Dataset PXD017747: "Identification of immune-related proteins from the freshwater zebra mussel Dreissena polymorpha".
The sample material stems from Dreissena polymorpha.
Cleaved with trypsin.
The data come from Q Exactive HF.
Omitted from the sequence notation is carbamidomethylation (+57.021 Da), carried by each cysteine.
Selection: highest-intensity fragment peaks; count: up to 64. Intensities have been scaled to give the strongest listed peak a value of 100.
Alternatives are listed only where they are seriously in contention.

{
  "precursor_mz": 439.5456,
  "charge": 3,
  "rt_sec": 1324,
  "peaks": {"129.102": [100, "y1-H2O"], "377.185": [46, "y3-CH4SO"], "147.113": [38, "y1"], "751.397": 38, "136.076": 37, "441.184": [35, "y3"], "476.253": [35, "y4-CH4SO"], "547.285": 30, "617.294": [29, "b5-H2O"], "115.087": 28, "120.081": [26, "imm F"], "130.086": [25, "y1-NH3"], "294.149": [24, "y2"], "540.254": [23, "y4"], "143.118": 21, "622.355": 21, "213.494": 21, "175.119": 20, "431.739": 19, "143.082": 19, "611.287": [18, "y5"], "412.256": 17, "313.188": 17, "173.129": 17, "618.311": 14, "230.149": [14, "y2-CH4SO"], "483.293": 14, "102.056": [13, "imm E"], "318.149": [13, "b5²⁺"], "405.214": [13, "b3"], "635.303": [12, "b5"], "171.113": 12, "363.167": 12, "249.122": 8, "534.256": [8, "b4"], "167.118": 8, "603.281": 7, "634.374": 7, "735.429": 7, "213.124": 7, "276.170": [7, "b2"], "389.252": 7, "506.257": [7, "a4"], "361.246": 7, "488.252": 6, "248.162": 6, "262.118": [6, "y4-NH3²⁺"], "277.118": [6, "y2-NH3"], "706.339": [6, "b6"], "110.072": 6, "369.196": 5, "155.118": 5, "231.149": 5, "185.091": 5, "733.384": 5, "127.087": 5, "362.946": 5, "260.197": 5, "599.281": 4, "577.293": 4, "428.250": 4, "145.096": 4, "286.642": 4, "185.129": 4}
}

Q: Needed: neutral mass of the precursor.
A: In daltons, 1315.615, from (m/z − 1.00728) × 3.

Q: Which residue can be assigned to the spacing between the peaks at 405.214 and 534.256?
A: The gap is 129.042, which matches glutamate (E), residue mass 129.043.

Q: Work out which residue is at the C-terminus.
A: Lysine [K].

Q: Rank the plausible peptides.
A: KFEETAAVM(+15.99)M(+15.99)K (0.99)

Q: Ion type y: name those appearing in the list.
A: y1, y2, y3, y4 and y5.

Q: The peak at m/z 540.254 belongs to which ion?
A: The ion observed at m/z 540.254 is y4. It represents the last 4 residues (VMMK), charge 1+.